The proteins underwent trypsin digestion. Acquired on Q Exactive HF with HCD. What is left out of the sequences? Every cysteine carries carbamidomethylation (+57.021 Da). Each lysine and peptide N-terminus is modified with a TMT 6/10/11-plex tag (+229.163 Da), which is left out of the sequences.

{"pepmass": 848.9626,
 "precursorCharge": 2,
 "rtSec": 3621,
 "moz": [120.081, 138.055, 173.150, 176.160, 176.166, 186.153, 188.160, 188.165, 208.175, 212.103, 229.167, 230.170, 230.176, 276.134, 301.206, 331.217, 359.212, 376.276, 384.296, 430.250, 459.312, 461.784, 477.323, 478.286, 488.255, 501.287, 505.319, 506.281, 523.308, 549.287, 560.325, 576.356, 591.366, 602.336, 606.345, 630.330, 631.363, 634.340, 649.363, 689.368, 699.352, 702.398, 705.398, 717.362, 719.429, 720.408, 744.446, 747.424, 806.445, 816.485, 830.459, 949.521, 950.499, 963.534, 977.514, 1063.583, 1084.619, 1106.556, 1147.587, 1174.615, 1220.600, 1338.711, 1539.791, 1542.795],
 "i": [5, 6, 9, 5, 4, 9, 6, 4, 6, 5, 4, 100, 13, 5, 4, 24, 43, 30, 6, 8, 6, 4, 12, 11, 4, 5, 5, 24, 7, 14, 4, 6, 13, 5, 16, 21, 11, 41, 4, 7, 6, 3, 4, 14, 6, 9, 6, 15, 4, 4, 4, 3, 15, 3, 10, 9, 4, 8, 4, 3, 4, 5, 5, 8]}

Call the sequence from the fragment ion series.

From precursor m/z 848.9626 and charge 2+, the neutral mass comes to 1695.911 Da.

y series | from C-terminus | start H2O + H+ (19.018):
y1 376.276: +357.258 = K(+229.16)
y2 477.323: +101.047 = T
y3 591.366: +114.043 = N
y4 720.408: +129.042 = E
y6 950.499: +230.091 = a gap, perhaps E + T, or M + V
y7 1063.583: +113.084 = L/I
y9 1338.711: +275.128 = a gap, perhaps F + Q
Delta (MH+ - last y): 358.21 = E with the terminal +229.16

Take a proton (1.007) as the start and read the b series from the N-terminus:
b1 359.212: +358.205 = E with the terminal +229.16
b2 506.281: +147.069 = F
b3 634.340: +128.059 = Q
b4 747.424: +113.084 = L/I
b6 977.514: +230.090 = a gap, perhaps E + T, or M + V
b7 1106.556: +129.042 = E
b8 1220.600: +114.044 = N
From the last b ion to the whole peptide (MH+, less water): 458.31 = a gap, perhaps K(+229.16) + T

So far the sequence reads EFQL[230.090]ENTK, with masses in place of the unread parts. L = Leu or Ile.

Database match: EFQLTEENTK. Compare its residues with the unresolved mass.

230.090: TE, 230.090 by calculation
The peptide's calculated mass is 1695.909 Da.

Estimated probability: 99%
Peaks accounted for:
230.170	whole tag
359.212	b1
634.340	b3
376.276	y1
331.217	a1
506.281	b2
606.345	a3
747.424	b4
950.499	y6
591.366	y3
477.323	y2
478.286	a2
977.514	b6
720.408	y4
1063.583	y7
1106.556	b7
719.429	a4
459.312	y2-H2O
120.081	imm F
276.134	int FQ
1338.711	y9
1220.600	b8
830.459	b5-H2O
949.521	a6
702.398	y4-H2O
1174.615	y8-NH3